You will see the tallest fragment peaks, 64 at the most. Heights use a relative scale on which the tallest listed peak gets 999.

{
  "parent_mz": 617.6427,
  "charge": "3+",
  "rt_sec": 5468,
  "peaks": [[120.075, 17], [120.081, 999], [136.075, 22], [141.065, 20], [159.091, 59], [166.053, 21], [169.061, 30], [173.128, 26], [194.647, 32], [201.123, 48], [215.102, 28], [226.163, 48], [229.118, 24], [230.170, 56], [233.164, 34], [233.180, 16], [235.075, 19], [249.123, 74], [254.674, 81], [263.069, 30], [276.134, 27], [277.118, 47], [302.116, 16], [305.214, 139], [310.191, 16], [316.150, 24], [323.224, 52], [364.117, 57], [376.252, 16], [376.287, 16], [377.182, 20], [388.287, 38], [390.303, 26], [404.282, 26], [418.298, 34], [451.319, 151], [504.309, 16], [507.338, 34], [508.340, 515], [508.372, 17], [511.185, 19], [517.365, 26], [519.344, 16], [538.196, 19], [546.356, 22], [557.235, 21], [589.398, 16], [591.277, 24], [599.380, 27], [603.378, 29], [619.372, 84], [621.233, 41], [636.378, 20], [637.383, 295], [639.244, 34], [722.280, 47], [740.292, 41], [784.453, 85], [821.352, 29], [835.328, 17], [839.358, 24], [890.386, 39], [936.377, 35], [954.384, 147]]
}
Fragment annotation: 120.081 is F immonium; 173.128 is internal-TV-CO; 201.123 is internal-TV; 215.102 is internal-VD; 226.163 is y1++; 229.118 is internal-DL; 235.075 is internal-DM[Oxidation]-CO; 249.123 is internal-FE-CO; 254.674 is y2++; 263.069 is internal-DM[Oxidation]; 276.134 is internal-FQ; 277.118 is internal-FE; 305.214 is whole tag; 310.191 is y3-H2O++; 316.150 is internal-TVD; 364.117 is b3+; 377.182 is internal-FQT; 451.319 is y1+; 508.340 is y2+; 511.185 is b4+; 538.196 is internal-DM[Oxidation]FQ; 619.372 is y3-H2O+; 621.233 is b5-H2O+; 637.383 is y3+; 639.244 is b5+; 722.280 is b6-H2O+; 740.292 is b6+; 784.453 is y4+; 821.352 is b7-H2O+; 839.358 is b7+; 890.386 is b8-CH4SO+; 936.377 is b8-H2O+; 954.384 is b8+
Sequence: TDM[Oxidation]FQTVDLFEGK[TMTpro] (prob. 0.99)
PTMs: oxidation on M3 and a TMTpro tag on K13
Calculated mass: 1849.9093 Da
Precursor mass error: -1.6 ppm
Share of listed intensity explained: 80%
Backbone bonds with an ion: 10 of 12
Protein: Transgelin (TAGLN, Q01995)
Residues: 109-121
Residues whose order the peaks leave open: T1-M3

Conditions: The sample was taken from Homo sapiens. Cleaved with trypsin. The instrument was Orbitrap Exploris 480, and the fragmentation method was HCD.